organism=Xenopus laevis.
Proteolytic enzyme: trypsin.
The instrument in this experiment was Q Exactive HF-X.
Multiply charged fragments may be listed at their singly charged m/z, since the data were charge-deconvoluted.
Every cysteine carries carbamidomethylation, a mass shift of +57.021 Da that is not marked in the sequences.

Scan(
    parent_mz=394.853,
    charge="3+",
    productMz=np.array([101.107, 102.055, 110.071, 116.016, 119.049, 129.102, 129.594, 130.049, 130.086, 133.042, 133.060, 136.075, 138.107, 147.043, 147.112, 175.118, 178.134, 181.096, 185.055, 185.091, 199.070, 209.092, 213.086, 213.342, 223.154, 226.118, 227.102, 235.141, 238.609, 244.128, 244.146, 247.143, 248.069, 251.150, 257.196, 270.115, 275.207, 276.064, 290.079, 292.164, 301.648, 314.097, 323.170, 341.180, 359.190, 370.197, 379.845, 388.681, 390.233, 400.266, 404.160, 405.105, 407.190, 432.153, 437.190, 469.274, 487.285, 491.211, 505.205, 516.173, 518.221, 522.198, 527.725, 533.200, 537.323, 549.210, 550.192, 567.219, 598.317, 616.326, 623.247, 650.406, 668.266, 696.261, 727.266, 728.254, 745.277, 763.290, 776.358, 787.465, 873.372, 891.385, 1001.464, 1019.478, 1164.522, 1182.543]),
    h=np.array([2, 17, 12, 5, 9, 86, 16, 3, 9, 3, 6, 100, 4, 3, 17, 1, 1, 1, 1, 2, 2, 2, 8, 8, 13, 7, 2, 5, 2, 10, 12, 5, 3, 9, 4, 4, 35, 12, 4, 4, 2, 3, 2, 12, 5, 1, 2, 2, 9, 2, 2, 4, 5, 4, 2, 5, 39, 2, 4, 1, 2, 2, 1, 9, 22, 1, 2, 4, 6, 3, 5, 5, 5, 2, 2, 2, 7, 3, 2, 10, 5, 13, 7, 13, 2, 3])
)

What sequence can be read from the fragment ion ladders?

Precursor m/z 394.853, charge 3+, neutral mass 1181.537 Da.

y series, reading in from the C-terminus, initial value water plus a proton (19.018):
y1 147.112: +128.094 = K
y2 275.207: +128.095 = K
y3 390.233: +115.026 = D
y4 487.285: +97.052 = P
y5 616.326: +129.041 = E
y6 776.358: +160.032 = C(+57.02)
y7 891.385: +115.027 = D
y8 1019.478: +128.093 = K
The whole peptide (MH+) lies 163.07 above the last y ion, matching Y

b ladder from the N-terminus, baseline proton = 1.007:
b2 292.164: +291.157 = possibly K + Y
b3 407.190: +115.026 = D
b4 567.219: +160.029 = C(+57.02)
b5 696.261: +129.042 = E

The sequence assigned to this spectrum is YKDCEPDKK, and its computed mass is 1181.539 Da.

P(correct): 0.99
Explained peaks: 136.075 (Imm-Y), 129.102 (y1-H2O), 487.285 (y4), 275.207 (y2), 147.112 (y1), 102.055 (Imm-E), 129.594 (y2-NH3²⁺), 1019.478 (y8), 891.385 (y7), 276.064 (int. DC), 244.146 (y4²⁺), 341.180 (int. PDK), 244.128 (int. KD), 130.086 (y1-NH3), 390.233 (y3), 533.200 (int. KDCE), 213.086 (int. PD), 1001.464 (y8-H2O), 598.317 (y5-H2O), 873.372 (y7-H2O), 407.190 (b3), 469.274 (y4-H2O), 668.266 (a5), 235.141 (y4-H2O²⁺), 257.196 (y2-H2O), 405.105 (int. DCE), 567.219 (b4), 290.079 (int. CE), 138.107 (y2²⁺), 292.164 (b2), 1182.543 (p), 133.042 (Imm-C(cam)), 616.326 (y5), 248.069 (int. DC-CO), 209.092 (int. EP-H2O), 101.107 (Imm-K), 404.160 (int. KDC), 185.091 (int. PD-CO), 550.192 (b4-NH3), 437.190 (y7-H2O²⁺), 696.261 (b5), 388.681 (y6²⁺), 776.358 (y6), 227.102 (int. EP), 549.210 (b4-H2O)